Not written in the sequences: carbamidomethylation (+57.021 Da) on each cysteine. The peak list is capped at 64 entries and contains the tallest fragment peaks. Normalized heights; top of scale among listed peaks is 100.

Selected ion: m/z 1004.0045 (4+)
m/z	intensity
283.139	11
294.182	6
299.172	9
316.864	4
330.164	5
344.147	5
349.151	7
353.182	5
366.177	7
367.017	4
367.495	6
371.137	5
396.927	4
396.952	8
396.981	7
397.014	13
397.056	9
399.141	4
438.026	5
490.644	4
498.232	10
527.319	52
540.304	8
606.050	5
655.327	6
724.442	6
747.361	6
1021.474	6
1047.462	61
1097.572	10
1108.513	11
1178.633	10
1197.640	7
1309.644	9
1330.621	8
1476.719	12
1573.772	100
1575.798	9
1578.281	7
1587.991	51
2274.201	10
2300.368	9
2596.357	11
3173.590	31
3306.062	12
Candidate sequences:
1. SIEPLTIDDIVIGQYVADPNATNPPASLSYTDDPSVPK: 60%
Observed mass: 4011.989 Da
Identified fragments:
- 283.14: internal PNA
- 299.17: internal IGQ
- 330.16: b3
- 344.15: internal IDD
- 349.15: internal GQY
- 353.18: internal PPAS
- 498.23: internal PNATN
- 527.32: y5
- 540.30: b5
- 655.33: internal PLTIDD
- 1021.47: y9
- 1097.57: b10
- 1108.51: y10
- 1178.63: b11-H2O
- 1476.72: y14
- 1573.77: y15

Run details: The sample was taken from Schistosoma mansoni. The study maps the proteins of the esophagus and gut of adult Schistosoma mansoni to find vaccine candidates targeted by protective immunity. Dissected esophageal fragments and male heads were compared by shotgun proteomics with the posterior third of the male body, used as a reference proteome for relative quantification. Sample details: material: esophageal fragment; time: adult, 45 days after mouse infection. Enzymatic digestion was performed using trypsin.